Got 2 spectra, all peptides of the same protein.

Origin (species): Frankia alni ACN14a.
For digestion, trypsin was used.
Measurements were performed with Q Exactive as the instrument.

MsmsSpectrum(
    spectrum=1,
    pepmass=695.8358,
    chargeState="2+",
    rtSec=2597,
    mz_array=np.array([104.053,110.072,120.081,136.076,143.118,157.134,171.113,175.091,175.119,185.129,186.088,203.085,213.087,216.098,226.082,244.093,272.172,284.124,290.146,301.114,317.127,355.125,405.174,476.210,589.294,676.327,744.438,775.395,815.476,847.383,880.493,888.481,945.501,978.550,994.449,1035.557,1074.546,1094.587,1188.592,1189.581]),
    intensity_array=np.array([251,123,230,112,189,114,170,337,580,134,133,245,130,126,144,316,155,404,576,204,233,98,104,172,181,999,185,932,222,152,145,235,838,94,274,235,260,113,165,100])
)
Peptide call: MANEGLVSLADDR
Match probability: 99%
Peak identities: 104.053 is imm M, 143.118 is internal GL-CO, 157.134 is internal LA-CO, 171.113 is internal GL, 175.091 is a2, 175.119 is y1, 185.129 is internal LA, 186.088 is internal AN, 203.085 is b2, 216.098 is internal NE-CO, 226.082 is internal NE-H2O, 244.093 is internal NE, 290.146 is y2, 301.114 is internal NEG, 317.127 is b3, 405.174 is y3, 476.210 is y4, 589.294 is y5, 676.327 is y6, 775.395 is y7, 888.481 is y8, 945.501 is y9, 1074.546 is y10, 1188.592 is y11

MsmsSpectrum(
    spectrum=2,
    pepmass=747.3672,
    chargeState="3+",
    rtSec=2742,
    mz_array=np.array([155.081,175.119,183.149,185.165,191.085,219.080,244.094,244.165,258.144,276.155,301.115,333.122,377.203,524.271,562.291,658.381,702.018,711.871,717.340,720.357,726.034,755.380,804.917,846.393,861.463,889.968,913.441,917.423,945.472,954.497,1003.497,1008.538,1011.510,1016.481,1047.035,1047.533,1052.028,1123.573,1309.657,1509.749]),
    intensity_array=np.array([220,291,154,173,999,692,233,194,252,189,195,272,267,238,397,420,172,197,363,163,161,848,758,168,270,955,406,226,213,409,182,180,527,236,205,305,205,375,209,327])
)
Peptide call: M(ox)ANEGLVSLADDRTVQFTEK
Match probability: 99%
Peak identities: 155.081 is b2-CH4SO, 191.085 is a2, 219.080 is b2, 244.094 is internal NE, 258.144 is y2-H2O, 276.155 is y2, 301.115 is internal NEG, 333.122 is b3, 377.203 is y3, 524.271 is y4, 562.291 is y9^2+, 711.871 is y12^2+, 726.034 is precursor-CH4SO^3+, 755.380 is y13^2+, 804.917 is y14^2+, 861.463 is y15^2+, 889.968 is y16^2+, 913.441 is b9-H2O, 954.497 is y17^2+, 1008.538 is y8, 1011.510 is y18^2+, 1047.035 is y19^2+, 1047.533 is y19^2+ M+1, 1123.573 is y9, 1509.749 is y13

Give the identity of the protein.
Iron-dependent repressor (dtxR, Q0RS91).

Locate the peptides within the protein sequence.
MANEGLVSLADDR (48-60), MANEGLVSLADDRTVQFTEK (48-67).

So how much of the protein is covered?
The peptides cover 20 of the 229 residues, i.e. 9%.